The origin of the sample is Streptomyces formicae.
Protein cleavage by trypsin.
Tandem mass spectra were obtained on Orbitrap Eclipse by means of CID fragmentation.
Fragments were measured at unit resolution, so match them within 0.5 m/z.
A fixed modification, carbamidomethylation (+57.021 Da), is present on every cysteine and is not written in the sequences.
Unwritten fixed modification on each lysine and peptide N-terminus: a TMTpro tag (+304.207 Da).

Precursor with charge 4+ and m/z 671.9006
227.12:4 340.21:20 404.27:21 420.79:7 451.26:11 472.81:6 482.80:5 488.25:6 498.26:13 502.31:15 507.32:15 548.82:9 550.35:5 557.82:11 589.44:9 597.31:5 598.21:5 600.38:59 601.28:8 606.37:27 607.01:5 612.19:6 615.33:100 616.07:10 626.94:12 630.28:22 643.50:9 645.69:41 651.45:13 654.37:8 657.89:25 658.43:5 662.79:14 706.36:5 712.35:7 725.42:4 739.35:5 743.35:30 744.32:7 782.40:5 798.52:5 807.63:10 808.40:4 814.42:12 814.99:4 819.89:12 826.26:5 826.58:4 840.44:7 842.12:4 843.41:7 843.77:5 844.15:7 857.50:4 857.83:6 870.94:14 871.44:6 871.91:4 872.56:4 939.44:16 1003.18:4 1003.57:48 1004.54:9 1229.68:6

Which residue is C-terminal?
K (lysine).

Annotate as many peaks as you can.
y1+ +K (451.26), y2+ +V (550.35), y3+ +T (651.45), y5+ +GV (807.63), y5++ (404.27), y6++ +H (472.81), y11++ (743.35), b3+ +YAD (654.37), b5++ +IK (600.38), b6++ +D (657.89), b9++ +ELA (814.42), b10++ +L (870.94), b11++ +H (939.44), b11+++ (626.94), b12+++ +G (645.69)

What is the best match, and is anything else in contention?
YADIKDELALHGVTVK (confident, 99%)